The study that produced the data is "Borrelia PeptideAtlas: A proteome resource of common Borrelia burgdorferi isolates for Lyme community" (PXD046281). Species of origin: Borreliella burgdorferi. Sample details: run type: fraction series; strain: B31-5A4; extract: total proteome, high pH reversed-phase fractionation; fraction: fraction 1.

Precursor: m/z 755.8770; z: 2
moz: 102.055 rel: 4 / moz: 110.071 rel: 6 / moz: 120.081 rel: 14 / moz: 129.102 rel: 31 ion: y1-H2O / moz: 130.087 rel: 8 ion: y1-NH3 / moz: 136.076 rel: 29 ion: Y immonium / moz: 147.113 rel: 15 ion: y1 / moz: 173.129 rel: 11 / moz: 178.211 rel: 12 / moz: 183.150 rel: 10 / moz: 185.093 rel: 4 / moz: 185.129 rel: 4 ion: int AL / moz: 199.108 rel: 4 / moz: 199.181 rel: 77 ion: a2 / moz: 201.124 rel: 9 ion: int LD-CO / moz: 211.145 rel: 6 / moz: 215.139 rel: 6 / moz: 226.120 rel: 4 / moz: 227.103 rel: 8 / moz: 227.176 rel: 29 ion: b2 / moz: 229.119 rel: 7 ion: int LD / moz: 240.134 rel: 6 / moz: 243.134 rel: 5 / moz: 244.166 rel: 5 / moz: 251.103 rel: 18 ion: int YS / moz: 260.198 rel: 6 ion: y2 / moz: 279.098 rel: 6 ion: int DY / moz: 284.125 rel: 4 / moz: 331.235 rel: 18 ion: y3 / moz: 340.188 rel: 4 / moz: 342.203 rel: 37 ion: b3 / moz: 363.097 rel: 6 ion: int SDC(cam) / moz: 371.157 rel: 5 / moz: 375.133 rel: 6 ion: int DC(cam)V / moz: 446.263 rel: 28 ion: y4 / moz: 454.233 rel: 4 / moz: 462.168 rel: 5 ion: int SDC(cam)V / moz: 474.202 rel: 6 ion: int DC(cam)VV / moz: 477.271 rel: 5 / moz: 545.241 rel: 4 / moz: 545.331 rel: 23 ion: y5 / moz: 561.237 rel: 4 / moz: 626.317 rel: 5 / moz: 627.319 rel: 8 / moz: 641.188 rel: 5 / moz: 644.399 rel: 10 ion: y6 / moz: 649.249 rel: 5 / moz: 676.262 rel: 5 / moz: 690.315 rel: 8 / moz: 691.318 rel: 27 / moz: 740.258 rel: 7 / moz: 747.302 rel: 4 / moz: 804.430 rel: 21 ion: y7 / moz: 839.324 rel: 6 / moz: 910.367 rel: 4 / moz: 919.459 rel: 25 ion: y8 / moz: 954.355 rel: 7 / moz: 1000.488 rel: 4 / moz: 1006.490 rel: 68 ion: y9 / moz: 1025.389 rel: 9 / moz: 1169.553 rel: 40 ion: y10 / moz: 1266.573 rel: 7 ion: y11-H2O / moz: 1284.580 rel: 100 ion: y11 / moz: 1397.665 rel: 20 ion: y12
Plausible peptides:
  ILDYSDC(cam)VVDALK (confidence 99%)
Formula: C66H107N15O23S | Backbone bonds with an ion: 12 of 12 | Measured neutral mass: 1509.739 Da